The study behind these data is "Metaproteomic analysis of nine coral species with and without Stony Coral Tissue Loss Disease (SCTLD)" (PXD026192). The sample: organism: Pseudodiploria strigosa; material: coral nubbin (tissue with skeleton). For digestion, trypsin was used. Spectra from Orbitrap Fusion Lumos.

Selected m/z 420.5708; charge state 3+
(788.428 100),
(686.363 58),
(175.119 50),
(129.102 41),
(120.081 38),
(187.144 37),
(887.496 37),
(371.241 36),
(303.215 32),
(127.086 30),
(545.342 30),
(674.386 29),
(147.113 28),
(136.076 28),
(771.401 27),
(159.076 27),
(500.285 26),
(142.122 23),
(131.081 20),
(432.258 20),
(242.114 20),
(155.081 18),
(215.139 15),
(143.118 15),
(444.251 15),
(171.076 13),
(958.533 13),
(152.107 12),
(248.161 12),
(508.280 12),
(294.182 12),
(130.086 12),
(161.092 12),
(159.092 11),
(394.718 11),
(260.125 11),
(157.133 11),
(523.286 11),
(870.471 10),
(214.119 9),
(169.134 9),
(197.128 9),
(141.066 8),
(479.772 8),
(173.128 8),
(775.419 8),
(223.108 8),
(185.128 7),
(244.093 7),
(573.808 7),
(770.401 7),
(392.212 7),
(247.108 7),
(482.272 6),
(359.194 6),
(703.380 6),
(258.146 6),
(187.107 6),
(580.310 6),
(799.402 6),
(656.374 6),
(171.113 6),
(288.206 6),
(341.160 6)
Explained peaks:
m/z 788.428: y6
m/z 175.119: y1
m/z 187.144: a2
m/z 887.496: y7
m/z 303.215: y2
m/z 545.342: y4
m/z 674.386: y5
m/z 771.401: y6-NH3
m/z 159.076: internal SA
m/z 131.081: internal SA-CO
m/z 432.258: y3
m/z 242.114: internal TSA-H2O
m/z 215.139: b2
m/z 143.118: internal AV-CO
m/z 444.251: y7^2
m/z 958.533: y8
m/z 394.718: y6^2
m/z 260.125: internal TSA
m/z 523.286: y9^2
m/z 870.471: y7-NH3
m/z 214.119: internal VN
m/z 197.128: b2-H2O
m/z 141.066: internal SA-H2O
m/z 479.772: y8^2
m/z 244.093: internal NE
m/z 573.808: y10^2
m/z 359.194: internal TSAV
m/z 258.146: internal EK
m/z 656.374: y5-H2O
m/z 171.113: internal AV
Candidate sequences:
1) LTSAVNEIEKR	almost certain
Intensity explained: 53%
Bonds covered: 10 of 10
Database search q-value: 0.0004
Measured neutral mass: 1258.691 Da
Order taken from the database: none